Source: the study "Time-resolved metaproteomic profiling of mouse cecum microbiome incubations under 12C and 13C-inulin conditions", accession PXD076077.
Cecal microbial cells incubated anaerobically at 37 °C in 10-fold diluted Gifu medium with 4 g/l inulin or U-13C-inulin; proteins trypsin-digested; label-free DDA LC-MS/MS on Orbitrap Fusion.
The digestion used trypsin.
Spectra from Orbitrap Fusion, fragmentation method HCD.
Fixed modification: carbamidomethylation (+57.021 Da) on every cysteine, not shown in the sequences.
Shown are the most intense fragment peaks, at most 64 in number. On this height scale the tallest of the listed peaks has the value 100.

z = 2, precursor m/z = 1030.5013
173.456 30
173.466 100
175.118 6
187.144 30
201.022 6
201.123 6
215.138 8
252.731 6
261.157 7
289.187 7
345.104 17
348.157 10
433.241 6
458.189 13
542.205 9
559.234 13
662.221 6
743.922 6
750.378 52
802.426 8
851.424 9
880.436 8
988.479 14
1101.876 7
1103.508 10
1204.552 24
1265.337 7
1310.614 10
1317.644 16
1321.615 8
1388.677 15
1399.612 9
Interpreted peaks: 289.19 -> y3 +AAK, 433.24 -> y5 +GS, 750.38 -> y8 +PGY, 851.42 -> y9 +T, 988.48 -> y10 +H, 1103.51 -> y11 +D, 1204.55 -> y12 +T, 1317.64 -> y13 +L, 1388.68 -> y14 +A, 215.14 -> b2 +TI, 559.23 -> b5 +DND, 1310.61 -> b12, 201.12 -> y2-NH3, 542.21 -> b5-NH3, 187.14 -> a2, 345.10 -> DND internal, 458.19 -> IDND internal
Assignment: TIDNDLALTDHTPGYGSAAK
Confidence in the match: confident
Alternatives: none found
Modifications: none; Calculated mass: 2058.9858 Da; Bonds covered: 11 of 19; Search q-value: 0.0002; Precursor neutral mass: 2058.988 Da